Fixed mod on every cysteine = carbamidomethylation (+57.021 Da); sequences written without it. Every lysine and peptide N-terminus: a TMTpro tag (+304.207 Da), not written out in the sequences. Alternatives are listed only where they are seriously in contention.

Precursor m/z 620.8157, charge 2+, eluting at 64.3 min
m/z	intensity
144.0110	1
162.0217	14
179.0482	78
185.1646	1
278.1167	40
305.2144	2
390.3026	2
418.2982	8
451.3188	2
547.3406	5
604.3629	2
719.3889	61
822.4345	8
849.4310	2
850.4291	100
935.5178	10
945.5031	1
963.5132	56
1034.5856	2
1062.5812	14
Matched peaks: y1 = 179.05 | y2 = 278.12 | b1 = 418.30 | b2 = 547.34 | b3 = 604.36 | b4 = 719.39 | b5 = 850.43 | b6 = 963.51 | b7 = 1062.58 | b6-H2O = 945.50 | a1 = 390.30 | a5 = 822.43 | a6 = 935.52 | a7 = 1034.59 | intact tag = 305.21
Interpretation: IEGDMIVC
Estimated probability: 99%
Precursor mass error: +0.4 ppm
Bond coverage: 7 of 7
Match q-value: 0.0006
Protein: Large ribosomal subunit protein uL18 (Rpl5, P47962)
Location: 69-76
Protein's organism: Mus musculus

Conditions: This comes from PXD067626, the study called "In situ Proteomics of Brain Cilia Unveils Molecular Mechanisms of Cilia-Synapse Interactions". Taxon: Mus musculus. Protein cleavage by trypsin. Spectra were acquired by HCD fragmentation.